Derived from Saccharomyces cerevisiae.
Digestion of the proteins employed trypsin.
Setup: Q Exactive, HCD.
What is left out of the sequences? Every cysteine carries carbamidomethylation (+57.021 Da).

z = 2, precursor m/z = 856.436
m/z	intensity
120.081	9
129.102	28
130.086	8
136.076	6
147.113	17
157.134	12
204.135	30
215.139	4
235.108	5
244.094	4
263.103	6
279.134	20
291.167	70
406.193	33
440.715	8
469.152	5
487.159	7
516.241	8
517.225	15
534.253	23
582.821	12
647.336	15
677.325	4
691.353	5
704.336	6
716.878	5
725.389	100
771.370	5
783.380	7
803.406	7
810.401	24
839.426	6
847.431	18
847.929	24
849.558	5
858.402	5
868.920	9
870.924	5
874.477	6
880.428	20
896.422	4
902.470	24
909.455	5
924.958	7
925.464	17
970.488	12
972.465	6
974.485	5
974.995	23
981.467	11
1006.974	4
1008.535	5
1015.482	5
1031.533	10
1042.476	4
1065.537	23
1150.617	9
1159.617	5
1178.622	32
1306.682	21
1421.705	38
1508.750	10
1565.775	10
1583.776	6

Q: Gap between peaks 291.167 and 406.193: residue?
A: The gap equals 115.026 and corresponds to aspartate (D), which has a residue mass of 115.027.

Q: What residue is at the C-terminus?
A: Lysine [K].

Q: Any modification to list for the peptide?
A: Nope.

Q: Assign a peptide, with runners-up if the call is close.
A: FDLGDRVVYIQDSGK, probability 99%

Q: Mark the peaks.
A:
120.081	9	imm F
129.102	28	y1-H2O
130.086	8	y1-NH3
136.076	6	imm Y
147.113	17	y1
157.134	12	?
204.135	30	y2
215.139	4	?
235.108	5	a2
244.094	4	int. QD
263.103	6	b2
279.134	20	?
291.167	70	y3
406.193	33	y4
440.715	8	?
469.152	5	?
487.159	7	?
516.241	8	y5-H2O
517.225	15	y5-NH3
534.253	23	y5
582.821	12	y10²⁺
647.336	15	y6
677.325	4	?
691.353	5	?
704.336	6	b6
716.878	5	y13-NH3²⁺
725.389	100	y13²⁺
771.370	5	?
783.380	7	b14²⁺
803.406	7	b7
810.401	24	y7
839.426	6	?
847.431	18	prec-H2O²⁺
847.929	24	prec-NH3²⁺
849.558	5	?
858.402	5	?
868.920	9	?
870.924	5	?
874.477	6	a8
880.428	20	?
896.422	4	?
902.470	24	b8
909.455	5	?
924.958	7	?
925.464	17	?
970.488	12	?
972.465	6	?
974.485	5	?
974.995	23	?
981.467	11	?
1006.974	4	?
1008.535	5	y9
1015.482	5	?
1031.533	10	?
1042.476	4	?
1065.537	23	b9
1150.617	9	?
1159.617	5	?
1178.622	32	b10
1306.682	21	b11
1421.705	38	b12
1508.750	10	b13
1565.775	10	?
1583.776	6	?